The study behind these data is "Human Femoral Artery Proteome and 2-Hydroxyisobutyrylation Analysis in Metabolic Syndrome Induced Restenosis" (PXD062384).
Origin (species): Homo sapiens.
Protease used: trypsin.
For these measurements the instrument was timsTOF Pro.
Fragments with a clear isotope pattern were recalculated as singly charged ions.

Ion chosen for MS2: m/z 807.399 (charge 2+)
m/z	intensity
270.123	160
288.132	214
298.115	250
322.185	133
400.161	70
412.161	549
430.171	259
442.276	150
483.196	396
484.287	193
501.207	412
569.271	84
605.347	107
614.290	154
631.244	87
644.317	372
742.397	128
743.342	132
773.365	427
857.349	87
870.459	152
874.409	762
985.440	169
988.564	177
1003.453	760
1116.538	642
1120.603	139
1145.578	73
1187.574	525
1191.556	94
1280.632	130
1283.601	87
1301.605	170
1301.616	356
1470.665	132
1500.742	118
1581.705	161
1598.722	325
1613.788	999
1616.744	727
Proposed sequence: WFC(cam)HIQHYPGIR
Probability: 0.90
PTMs: carbamidomethylation on C3
Formula: C76H104N22O16S
Bonds covered: 6 of 11
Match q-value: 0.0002
Protein match: Eukaryotic translation elongation factor 1 epsilon-1 (EEF1E1, O43324)
Species: Homo sapiens
Precursor neutral mass: 1612.783 Da
Order not shown by the fragments: W1-F2, H7-Y8, P9-R12
Fragment annotation:
270.123	160	?
288.132	214	?
298.115	250	?
322.185	133	?
400.161	70	?
412.161	549	?
430.171	259	?
442.276	150	y4
483.196	396	?
484.287	193	?
501.207	412	?
569.271	84	?
605.347	107	?
614.290	154	?
631.244	87	b4
644.317	372	?
742.397	128	y6
743.342	132	?
773.365	427	?
857.349	87	?
870.459	152	y7
874.409	762	?
985.440	169	?
988.564	177	?
1003.453	760	?
1116.538	642	?
1120.603	139	y9
1145.578	73	?
1187.574	525	?
1191.556	94	?
1280.632	130	y10
1283.601	87	?
1301.605	170	?
1301.616	356	?
1470.665	132	?
1500.742	118	?
1581.705	161	?
1598.722	325	?
1613.788	999	prec
1616.744	727	?